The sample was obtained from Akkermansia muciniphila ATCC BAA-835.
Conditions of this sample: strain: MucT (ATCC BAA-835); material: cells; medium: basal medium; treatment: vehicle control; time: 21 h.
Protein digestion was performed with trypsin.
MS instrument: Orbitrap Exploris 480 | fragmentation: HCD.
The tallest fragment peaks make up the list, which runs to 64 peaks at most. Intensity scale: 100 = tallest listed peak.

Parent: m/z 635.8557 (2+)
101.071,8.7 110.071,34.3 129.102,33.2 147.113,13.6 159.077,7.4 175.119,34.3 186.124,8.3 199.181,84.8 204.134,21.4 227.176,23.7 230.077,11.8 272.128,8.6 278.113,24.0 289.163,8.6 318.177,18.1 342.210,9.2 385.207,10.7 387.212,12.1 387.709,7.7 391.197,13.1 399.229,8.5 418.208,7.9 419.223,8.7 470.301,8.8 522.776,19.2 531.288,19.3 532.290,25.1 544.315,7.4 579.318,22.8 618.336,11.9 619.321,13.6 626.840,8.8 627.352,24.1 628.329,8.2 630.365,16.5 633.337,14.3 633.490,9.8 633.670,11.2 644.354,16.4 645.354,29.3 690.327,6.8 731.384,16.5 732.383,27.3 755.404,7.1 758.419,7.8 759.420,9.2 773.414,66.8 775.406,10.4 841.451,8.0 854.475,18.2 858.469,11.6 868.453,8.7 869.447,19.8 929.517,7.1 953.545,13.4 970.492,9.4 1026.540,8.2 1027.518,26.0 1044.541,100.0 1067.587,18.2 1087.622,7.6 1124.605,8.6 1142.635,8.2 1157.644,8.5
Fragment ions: {"y1": 147.113, "y2": 204.134, "y3": 318.177, "y6": 645.354, "y8": 858.469, "y10": 1044.541, "y10²⁺": 522.776, "y11": 1157.644, "y11²⁺": 579.318, "b2": 227.176, "b8": 854.475, "b9": 953.545, "b10": 1067.587, "b11": 1124.605, "y1-H2O": 129.102, "y2-H2O": 186.124, "y6-NH3": 628.329, "y8-NH3": 841.451, "y9-NH3": 970.492, "y10-H2O": 1026.540, "y10-NH3": 1027.518, "b8-NH3²⁺": 419.223, "a2": 199.181, "prec-NH3²⁺": 627.352}
Hits: {"LIGEGRVEVNGK": 0.90}
Precursor mass error: -5.7 ppm
Explained intensity: 49%
Protein match: Pseudouridine synthase (Amuc_0242, B2UMD6)
Species: Akkermansia muciniphila